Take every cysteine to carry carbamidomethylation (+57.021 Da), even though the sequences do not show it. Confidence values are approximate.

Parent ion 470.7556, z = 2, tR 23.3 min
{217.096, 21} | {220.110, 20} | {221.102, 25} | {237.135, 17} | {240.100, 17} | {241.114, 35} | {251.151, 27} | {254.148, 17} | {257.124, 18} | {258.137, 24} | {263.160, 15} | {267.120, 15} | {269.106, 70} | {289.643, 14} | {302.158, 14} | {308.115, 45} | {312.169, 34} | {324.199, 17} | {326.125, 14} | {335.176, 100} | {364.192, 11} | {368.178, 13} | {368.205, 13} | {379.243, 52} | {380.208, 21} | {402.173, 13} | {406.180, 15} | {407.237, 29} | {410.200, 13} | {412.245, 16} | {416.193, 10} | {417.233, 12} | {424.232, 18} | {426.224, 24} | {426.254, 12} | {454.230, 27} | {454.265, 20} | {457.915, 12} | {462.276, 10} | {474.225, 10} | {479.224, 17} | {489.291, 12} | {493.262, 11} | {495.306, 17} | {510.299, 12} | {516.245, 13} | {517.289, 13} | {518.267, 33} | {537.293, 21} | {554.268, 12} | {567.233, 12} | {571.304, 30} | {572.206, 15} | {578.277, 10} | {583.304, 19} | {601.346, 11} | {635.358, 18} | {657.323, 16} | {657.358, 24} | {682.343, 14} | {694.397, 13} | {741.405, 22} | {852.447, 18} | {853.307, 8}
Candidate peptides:
1. AQGLVHMGK [very likely]
PTMs: none
Chemical formula: C40H69N13O11S
Explained intensity: 17%
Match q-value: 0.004
Source protein: 26S proteasome non-ATPase regulatory subunit 2 homolog A (RPN1A, Q9SIV2)
Measured neutral mass: 939.497 Da
Peptide ends: one end was not made by the enzyme
Assigned peaks: 240.100 is b3-NH3; 257.124 is b3; 335.176 is y3; 554.268 is y5-NH3; 571.304 is y5; 741.405 is y7; 852.447 is y8-NH3

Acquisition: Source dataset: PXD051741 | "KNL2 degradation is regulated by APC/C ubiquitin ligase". This one is from Arabidopsis thaliana. Experimental condition: extract: IgG bead affinity purification, in-gel tryptic digest. Proteins were digested with trypsin. The instrument used was maXis.